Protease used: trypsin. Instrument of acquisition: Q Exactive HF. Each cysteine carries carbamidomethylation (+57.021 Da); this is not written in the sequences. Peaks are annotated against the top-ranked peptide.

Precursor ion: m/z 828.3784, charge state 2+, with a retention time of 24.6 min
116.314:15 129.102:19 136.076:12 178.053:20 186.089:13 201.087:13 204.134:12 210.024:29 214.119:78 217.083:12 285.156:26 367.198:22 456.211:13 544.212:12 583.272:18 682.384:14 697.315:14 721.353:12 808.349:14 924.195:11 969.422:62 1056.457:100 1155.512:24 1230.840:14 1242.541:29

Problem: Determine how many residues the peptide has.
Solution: Residue count: 16.

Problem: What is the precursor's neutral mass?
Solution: 1654.742 Da, the result of (m/z minus 1.00728) times 2.

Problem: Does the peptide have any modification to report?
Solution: No, none.

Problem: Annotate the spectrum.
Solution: 204.134 -> y2, 367.198 -> y3, 583.272 -> y5, 697.315 -> y6, 969.422 -> y9, 1056.457 -> y10, 1155.512 -> y11, 214.119 -> b2, 285.156 -> b3, 129.102 -> y1-H2O, 808.349 -> y7-NH3, 186.089 -> internal-NA, 201.087 -> internal-AE, 217.083 -> internal-ES, 136.076 -> immonium Y

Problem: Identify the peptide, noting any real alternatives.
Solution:
  VNAESVSGSQNSEYGK, probability 99%

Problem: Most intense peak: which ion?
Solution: mz=1056.457; ion=y10; description=the last 10 residues (SGSQNSEYGK), charge 1+

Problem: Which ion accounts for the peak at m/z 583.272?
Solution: Ion y5 is the peak at m/z 583.272: the last 5 residues (SEYGK), charge 1+.

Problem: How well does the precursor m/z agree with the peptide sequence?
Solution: We calculate m/z 828.3790, so the error is -0.7 ppm.

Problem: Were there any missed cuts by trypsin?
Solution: Missed sites: 0.